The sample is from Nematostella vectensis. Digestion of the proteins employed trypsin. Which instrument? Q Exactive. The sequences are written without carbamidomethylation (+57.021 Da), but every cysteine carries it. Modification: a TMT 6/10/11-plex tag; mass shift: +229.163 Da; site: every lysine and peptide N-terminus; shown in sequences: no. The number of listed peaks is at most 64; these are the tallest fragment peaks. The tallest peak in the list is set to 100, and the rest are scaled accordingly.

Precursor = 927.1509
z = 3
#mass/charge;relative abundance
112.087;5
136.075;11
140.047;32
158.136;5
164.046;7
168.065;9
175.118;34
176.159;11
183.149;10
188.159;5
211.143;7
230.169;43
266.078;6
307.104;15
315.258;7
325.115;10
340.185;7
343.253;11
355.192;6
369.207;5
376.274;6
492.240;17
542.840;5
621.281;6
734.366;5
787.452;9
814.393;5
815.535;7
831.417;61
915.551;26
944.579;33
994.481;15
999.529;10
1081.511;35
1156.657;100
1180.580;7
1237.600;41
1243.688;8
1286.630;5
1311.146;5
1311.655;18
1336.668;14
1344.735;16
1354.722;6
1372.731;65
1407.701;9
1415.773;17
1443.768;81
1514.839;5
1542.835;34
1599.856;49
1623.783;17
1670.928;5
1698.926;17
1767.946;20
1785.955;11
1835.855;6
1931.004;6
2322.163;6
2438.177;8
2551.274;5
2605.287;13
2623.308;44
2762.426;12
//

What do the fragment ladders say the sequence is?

Since the precursor at m/z 927.1509 has charge 3+, its neutral mass is 2778.431 Da.

With water plus a proton (19.018) as the starting point, the y ladder from the C-terminus reads:
y1 175.118: +156.100 = R
y(n) 492.240: +317.122 = tentatively M + W, order unknown
y(n) 621.281: +129.041 = E
y(n) 734.366: +113.085 = L/I
y(n) 831.417: +97.051 = P
y(n) 994.481: +163.064 = Y
y(n) 1081.511: +87.030 = S
y(n) 1180.580: +99.069 = V
y(n) 1237.600: +57.020 = G
y(n) 1336.668: +99.068 = V
y(n) 1407.701: +71.033 = A
y(n) 1623.783: +216.082 = tentatively D + T, or E + S, order unknown
y(n) 1835.855: +212.072 = tentatively D + P, order unknown
y(n) 2322.163: +486.308 = tentatively E + K(+229.16), order unknown
From the end of the y ladder to the whole peptide (MH+): 457.28 = tentatively D + L/I, or E + V, or M + P, after taking off the terminal +229.16, order unknown

b-ion series, N-terminus onward, starting at 1.007 (a proton):
b1 343.253: +342.246 = L/I with the terminal +229.16
b3 815.535: +472.282 = tentatively D + K(+229.16), order unknown
b4 944.579: +129.044 = E
b6 1156.657: +212.078 = tentatively D + P, order unknown
b7 1243.688: +87.031 = S
b8 1372.731: +129.043 = E
b9 1443.768: +71.037 = A
b10 1542.835: +99.067 = V
b11 1599.856: +57.021 = G
b12 1698.926: +99.070 = V
b13 1785.955: +87.029 = S

b 343.253 plus y 2322.163 differs from the neutral mass plus two protons by 115.03 = D
b 815.535 plus y 2322.163 differs from the neutral mass plus two protons by 357.25 = K(+229.16)

These singly charged ions give only part of the sequence: LDKE<212.078>SEAVGVSYPLE<317.122>R. L is written for L/I.

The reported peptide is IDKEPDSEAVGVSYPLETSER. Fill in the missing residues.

Gap 212.078 -> PD (212.080)
Gap 317.122 -> TSE (317.122)
Peptide mass: 2778.433 Da (calculated).

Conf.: secure
Interpreted peaks:
112.087  imm(R-NH3)
136.075  imm(Y)
175.118  y1
183.149  int. PL-CO
211.143  int. PL
230.169  whole tag
315.258  a1
340.185  int. PLE
343.253  b1
492.240  y4
621.281  y5
734.366  y6
814.393  y7-NH3
815.535  b3
831.417  y7
944.579  b4
994.481  y8
1081.511  y9
1156.657  b6
1180.580  y10
1237.600  y11
1243.688  b7
1336.668  y12
1344.735  a8
1354.722  b8-H2O
1372.731  b8
1407.701  y13
1415.773  a9
1443.768  b9
1514.839  a10
1542.835  b10
1599.856  b11
1623.783  y15
1670.928  a12
1698.926  b12
1767.946  b13-H2O
1785.955  b13
1835.855  y17
1931.004  b14-H2O
2322.163  y19